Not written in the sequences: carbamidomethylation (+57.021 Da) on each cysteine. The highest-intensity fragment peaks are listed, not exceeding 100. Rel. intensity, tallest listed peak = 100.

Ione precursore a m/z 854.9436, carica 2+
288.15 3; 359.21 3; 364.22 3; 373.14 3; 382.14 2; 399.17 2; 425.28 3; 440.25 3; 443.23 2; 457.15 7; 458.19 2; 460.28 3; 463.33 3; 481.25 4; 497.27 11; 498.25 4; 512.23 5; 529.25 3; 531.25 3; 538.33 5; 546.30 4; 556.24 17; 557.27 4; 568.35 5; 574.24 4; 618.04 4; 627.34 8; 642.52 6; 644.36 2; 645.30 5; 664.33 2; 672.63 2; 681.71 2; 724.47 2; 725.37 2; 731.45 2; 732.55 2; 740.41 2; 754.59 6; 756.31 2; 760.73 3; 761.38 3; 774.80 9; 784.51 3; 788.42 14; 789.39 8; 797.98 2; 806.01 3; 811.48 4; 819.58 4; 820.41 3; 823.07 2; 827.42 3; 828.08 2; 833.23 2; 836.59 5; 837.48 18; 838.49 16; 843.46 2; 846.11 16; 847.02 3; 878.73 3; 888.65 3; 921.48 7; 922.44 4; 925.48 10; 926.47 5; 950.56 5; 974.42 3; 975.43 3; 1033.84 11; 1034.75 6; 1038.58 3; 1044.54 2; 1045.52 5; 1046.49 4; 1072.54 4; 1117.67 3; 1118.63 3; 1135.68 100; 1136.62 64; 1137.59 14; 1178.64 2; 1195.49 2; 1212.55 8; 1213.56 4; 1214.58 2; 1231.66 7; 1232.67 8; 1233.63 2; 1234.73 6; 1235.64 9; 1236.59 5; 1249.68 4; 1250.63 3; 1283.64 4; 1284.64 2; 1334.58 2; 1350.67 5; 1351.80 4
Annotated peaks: 359.21 is y3; 443.23 is y4-NH3; 457.15 is b6-H2O; 460.28 is y4; 531.25 is y5; 546.30 is a7; 556.24 is b7-H2O; 574.24 is b7; 627.34 is y6-NH3; 644.36 is y6; 731.45 is y7; 784.51 is b9; 788.42 is y8; 789.39 is y8 13C; 846.11 is p-H2O++; 921.48 is b10; 922.44 is b10 13C; 925.48 is y9; 926.47 is y9 13C; 950.56 is a11; 1038.58 is y10; 1117.67 is y11-H2O; 1135.68 is y11; 1136.62 is y11 13C; 1178.64 is b13; 1231.66 is b14-H2O; 1232.67 is b14-NH3; 1233.63 is b14-NH3 13C; 1234.73 is y12; 1249.68 is b14; 1250.63 is b14 13C; 1350.67 is b15; 1351.80 is b15 13C
Interpretation: MGGTGAVPLHGSLATPSR
Probability: 99%
Competing matches: nothing close
Modified residues: none
Chemical formula: C72H121N23O23S
Error: +0.0 ppm
Cleavages seen: 10 of 17
Precursor neutral mass: 1707.873 Da

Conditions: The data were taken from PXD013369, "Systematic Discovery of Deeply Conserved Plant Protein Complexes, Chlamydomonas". organism=Chlamydomonas reinhardtii. Sample details: run type: fraction series; material: whole cells; fraction: 50. enzyme=trypsin. Spectra were acquired by CID fragmentation. Fragments were measured at unit resolution, so match them within 0.5 m/z.